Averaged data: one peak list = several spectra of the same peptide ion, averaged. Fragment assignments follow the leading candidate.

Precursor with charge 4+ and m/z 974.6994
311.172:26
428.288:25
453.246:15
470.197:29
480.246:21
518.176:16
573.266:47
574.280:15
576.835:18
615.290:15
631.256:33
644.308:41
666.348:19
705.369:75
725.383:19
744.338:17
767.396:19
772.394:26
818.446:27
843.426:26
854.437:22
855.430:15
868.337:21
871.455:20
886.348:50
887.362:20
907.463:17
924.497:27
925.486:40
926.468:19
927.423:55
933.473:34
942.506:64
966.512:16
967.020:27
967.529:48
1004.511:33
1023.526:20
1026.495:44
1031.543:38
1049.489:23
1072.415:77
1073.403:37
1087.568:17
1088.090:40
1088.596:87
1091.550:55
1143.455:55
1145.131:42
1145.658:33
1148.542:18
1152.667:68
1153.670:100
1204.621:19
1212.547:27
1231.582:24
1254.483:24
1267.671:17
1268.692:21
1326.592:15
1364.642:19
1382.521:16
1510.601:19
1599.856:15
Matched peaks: 470.197 y4; 886.348 y8; 1072.415 y10; 1143.455 y11; 871.455 b8; 942.506 b9; 868.337 y8-H2O; 1254.483 y12-NH3; 1382.521 y13-NH3; 1510.601 y14-NH3; 854.437 b8-NH3; 924.497 b9-H2O; 925.486 b9-NH3; 453.246 int PQLN; 855.430 b8-NH3 isotope; 887.362 y8 isotope; 1073.403 y10 isotope
Ranking:
1. GTFPQLNLAPVN(deam)FDALFMN(deam)YLQQQAGEGTEEHQDA | uncertain, 60%

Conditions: The sample was obtained from Escherichia coli. Fragmented by HCD.